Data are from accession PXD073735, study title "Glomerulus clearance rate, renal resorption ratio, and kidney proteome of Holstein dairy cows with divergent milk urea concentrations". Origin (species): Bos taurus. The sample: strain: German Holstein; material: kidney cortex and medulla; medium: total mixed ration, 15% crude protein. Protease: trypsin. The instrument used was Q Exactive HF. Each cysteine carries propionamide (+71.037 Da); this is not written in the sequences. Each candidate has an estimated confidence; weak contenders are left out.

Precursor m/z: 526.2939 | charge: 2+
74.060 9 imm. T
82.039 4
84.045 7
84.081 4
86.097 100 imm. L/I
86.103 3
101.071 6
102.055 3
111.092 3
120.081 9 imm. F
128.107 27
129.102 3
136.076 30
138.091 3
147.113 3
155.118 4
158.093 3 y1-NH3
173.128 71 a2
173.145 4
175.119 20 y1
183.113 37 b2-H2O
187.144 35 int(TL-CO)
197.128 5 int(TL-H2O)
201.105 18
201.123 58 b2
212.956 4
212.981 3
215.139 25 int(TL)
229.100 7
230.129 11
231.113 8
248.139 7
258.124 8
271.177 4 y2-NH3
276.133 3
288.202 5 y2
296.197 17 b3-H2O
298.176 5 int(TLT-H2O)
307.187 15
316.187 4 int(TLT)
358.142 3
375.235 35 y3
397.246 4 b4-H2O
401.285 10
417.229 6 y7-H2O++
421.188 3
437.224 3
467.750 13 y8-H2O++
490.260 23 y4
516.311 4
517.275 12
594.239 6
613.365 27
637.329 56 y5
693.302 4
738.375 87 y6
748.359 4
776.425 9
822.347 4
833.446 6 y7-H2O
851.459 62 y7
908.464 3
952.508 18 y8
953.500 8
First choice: VTLTFDSLR - 0.99
Mods: none
Explained intensity: 71%
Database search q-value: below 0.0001
Protein: Cubilin (CUBN, F1MKV7)
Protein positions: 2487-2495
Species: Bos taurus
Likely interfering peptide: QFYPDLIR (2+, m/z 526.28): 276.133 [b2], 401.285 [y3], 516.311 [y4], 613.365 [y5], 776.425 [y6]